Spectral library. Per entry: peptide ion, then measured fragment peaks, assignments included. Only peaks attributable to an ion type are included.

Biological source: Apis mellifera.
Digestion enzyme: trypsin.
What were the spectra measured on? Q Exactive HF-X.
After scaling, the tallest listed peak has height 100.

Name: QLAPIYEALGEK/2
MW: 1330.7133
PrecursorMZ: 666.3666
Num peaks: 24
101.072 8 a1
129.103 10 y1-H2O
130.087 5 y1-NH3
136.076 13 Y immonium
147.113 11 y1
169.097 8 internal-AP
183.150 20 internal-PI-CO
211.146 11 internal-PI
214.156 19 a2
224.140 10 b2-H2O
225.124 6 b2-NH3
242.151 13 b2
295.178 9 b3-H2O
296.162 8 b3-NH3
313.188 22 b3
333.178 7 y3
517.300 12 y5
574.289 6 internal-PIYEA
646.340 13 y6
657.357 10 p-H2O++
809.409 36 y7
922.486 10 y8
1019.543 100 y9
1090.578 28 y10
Confidence: 0.99

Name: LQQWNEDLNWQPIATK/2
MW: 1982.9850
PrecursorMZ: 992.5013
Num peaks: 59
101.070 11 Q immonium
129.102 3 y1-H2O
130.086 2 y1-NH3
147.113 7 y1
159.092 6 W immonium
183.149 4 internal-PI-CO
211.144 3 internal-PI
214.155 2 a2
225.123 7 b2-NH3
230.149 2 y2-H2O
242.150 38 b2
244.092 3 internal-NE
248.160 14 y2
257.124 6 internal-QQ
282.181 6 internal-PIA
287.150 7 internal-QW-CO
301.129 4 internal-WN
301.187 2 y3-H2O
315.145 8 internal-QW
319.198 27 y3
353.181 4 b3-NH3
359.119 2 internal-NED
370.208 25 b3
383.228 6 internal-PIAT
429.188 4 internal-QWN
432.281 4 y4
443.203 2 internal-QQW
511.323 6 y5-H2O
528.293 2 a4
529.334 100 y5
545.200 2 internal-WNED
556.287 6 b4
558.231 2 internal-QWNE
639.381 6 y6-H2O
640.366 14 y6-NH3
653.304 4 b5-NH3
657.393 10 y6
670.331 2 b5
782.345 2 b6-NH3
799.372 3 b6
843.473 14 y7
897.376 2 b7-NH3
914.396 2 b7
940.488 2 y8-NH3
957.514 20 y8
1070.597 13 y9
1124.502 2 b9-NH3
1141.529 2 b9
1185.626 18 y10
1310.581 3 b10-NH3
1314.669 14 y11
1327.606 3 b10
1411.684 4 y12-NH3
1428.711 26 y12
1438.641 3 b11-NH3
1614.789 19 y13
1724.829 15 y14-H2O
1742.847 4 y14
1852.902 4 y15-H2O
Confidence: 0.99

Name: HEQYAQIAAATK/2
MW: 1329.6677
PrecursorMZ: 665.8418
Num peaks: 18
110.071 43 H immonium
129.102 13 y1-H2O
130.086 6 y1-NH3
147.113 12 y1
239.113 15 a2
248.160 21 y2
249.099 15 b2-H2O
267.108 40 b2
319.198 11 y3
377.156 15 b3-H2O
435.708 17 b7++
558.224 10 b4
757.323 38 b6
941.444 9 b8
1064.571 20 y10
1083.516 14 b10
1193.619 16 y11
1330.675 100 p
Confidence: 0.99

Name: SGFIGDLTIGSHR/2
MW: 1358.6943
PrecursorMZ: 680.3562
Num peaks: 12
110.071 8 H immonium
120.081 61 F immonium
145.061 6 b2
175.119 7 y1
292.129 39 b3
456.232 11 y4
670.361 22 y6
783.449 28 y7
898.474 14 y8
955.496 100 y9
1068.578 9 y10
1359.706 23 p
Confidence: 0.99

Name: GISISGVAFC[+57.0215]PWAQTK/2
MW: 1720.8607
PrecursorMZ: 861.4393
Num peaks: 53
143.118 19 a2
147.113 4 y1
171.113 21 b2
173.129 18 internal-IS-CO
201.123 11 internal-IS
228.134 2 internal-GVA
230.150 2 a3
240.134 29 b3-H2O
244.129 5 internal-SGV
248.161 10 y2
258.145 38 b3
270.144 3 internal-SIS-H2O
288.155 8 internal-SIS
308.106 2 internal-FC[+57.0215]
315.166 6 internal-SGVA
343.233 3 a4
345.176 7 internal-SISG
353.218 12 b4-H2O
355.177 8 internal-PWA
358.208 6 y3-H2O
359.192 6 y3-NH3
371.227 2 b4
376.219 12 y3
379.142 3 internal-AFC[+57.0215]
429.246 2 y4-H2O
440.250 2 b5-H2O
444.170 4 internal-C[+57.0215]PW
447.257 21 y4
458.261 2 b5
483.232 5 internal-PWAQ
487.288 2 a6
497.271 7 b6-H2O
515.207 4 internal-C[+57.0215]PWA
515.281 2 b6
584.284 6 internal-PWAQT
596.342 4 b7-H2O
633.336 5 y5
667.378 2 b8-H2O
712.377 3 y6-H2O
713.365 4 y6-NH3
730.388 100 y6
872.410 3 y7-H2O
873.388 8 y7-NH3
890.418 45 y7
1037.487 47 y8
1091.504 2 y9-NH3
1108.524 93 y9
1207.593 15 y10
1264.614 46 y11
1333.629 3 y12-H2O
1351.645 63 y12
1464.728 3 y13
1551.752 5 y14
Confidence: 0.99

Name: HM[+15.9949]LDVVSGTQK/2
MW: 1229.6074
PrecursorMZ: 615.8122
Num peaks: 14
101.071 10 Q immonium
110.072 79 H immonium
129.102 30 y1-H2O
130.086 9 y1-NH3
147.113 20 y1
221.104 19 b2-CH4SO
258.145 19 y2-NH3
285.101 26 b2
520.271 25 y5
619.342 13 y6
833.436 20 y8
946.519 57 y9
1093.557 18 y10
1230.610 100 p
Confidence: 0.99